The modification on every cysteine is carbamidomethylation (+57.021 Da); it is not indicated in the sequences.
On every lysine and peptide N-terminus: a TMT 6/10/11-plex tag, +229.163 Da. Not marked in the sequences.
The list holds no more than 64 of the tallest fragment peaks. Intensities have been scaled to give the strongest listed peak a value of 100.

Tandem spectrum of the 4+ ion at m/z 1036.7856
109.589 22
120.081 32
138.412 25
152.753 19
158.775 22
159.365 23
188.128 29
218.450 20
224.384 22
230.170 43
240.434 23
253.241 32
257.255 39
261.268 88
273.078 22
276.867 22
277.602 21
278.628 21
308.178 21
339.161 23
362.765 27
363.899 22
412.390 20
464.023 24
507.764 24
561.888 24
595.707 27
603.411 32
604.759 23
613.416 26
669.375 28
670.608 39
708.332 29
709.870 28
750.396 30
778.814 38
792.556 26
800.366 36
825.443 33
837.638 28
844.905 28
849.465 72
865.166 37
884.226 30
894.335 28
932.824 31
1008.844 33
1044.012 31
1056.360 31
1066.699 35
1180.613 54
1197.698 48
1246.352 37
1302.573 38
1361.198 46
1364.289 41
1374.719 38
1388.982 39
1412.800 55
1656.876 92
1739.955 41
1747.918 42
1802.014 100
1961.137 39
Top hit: FQSSAVM[Oxidation]ALQEASEAYLVGLFEDTNLCAIHAKR [60%]
Neutral mass: 4143.113 Da
Peak labels: 603.411 (y3) | 1197.698 (y8) | 1412.800 (y10) | 1656.876 (y12) | 750.396 (b5) | 849.465 (b6) | 1180.613 (b9) | 120.081 (immonium F) | 230.170 (whole tag)

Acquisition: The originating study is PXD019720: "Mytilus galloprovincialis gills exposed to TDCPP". Organism: Mytilus galloprovincialis. Conditions of this sample: run type: fraction series; material: gills; mixed conditions: control, solvent control (acetone) and TDCPP 10 µg/L at 7 and 28 days; extract: high pH reversed-phase peptide fraction; fraction: fraction 8. The enzyme used for digestion was trypsin. The peptides were measured on LTQ Orbitrap Elite.